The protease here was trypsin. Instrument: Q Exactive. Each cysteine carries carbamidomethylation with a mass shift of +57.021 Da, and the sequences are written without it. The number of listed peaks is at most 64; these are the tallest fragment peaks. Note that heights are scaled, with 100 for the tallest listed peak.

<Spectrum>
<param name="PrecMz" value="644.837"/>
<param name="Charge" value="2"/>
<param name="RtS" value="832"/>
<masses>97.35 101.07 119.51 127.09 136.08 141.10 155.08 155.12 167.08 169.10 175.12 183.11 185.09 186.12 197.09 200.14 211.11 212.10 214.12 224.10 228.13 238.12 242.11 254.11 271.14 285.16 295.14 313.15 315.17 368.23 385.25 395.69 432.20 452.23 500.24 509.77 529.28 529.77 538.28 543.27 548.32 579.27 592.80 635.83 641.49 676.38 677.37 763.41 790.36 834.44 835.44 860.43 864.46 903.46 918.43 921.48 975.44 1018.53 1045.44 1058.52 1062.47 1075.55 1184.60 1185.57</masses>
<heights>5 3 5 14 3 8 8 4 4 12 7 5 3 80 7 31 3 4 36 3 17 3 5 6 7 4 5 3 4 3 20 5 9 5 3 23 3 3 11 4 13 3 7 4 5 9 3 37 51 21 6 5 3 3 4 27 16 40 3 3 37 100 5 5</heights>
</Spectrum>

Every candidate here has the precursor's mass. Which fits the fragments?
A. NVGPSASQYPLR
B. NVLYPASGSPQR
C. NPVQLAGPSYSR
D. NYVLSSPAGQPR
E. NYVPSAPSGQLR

Candidate A. b and y ions matched: 13 for A, 4 for B, 3 for C, 1 for D and 1 for E.

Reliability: 99%
Peaks accounted for: imm. Q (101.07); internal GP-CO (127.09); imm. Y (136.08); internal GP (155.08); internal PS-H2O (167.08); y1 (175.12); internal PS (185.09); a2 (186.12); b2-NH3 (197.09); b2 (214.12); internal GPS-H2O (224.10); internal GPS (242.11); b3-NH3 (254.11); b3 (271.14); internal GPSA (313.15); y3-NH3 (368.23); y3 (385.25); y8-H2O^2+ (452.23); y9^2+ (509.77); y10-H2O^2+ (529.28); y10^2+ (538.28); y4 (548.32); p-H2O^2+ (635.83); y5 (676.38); y6 (763.41); y7 (834.44); y8-H2O (903.46); y8 (921.48); y9 (1018.53); y10-NH3 (1058.52); y10 (1075.55)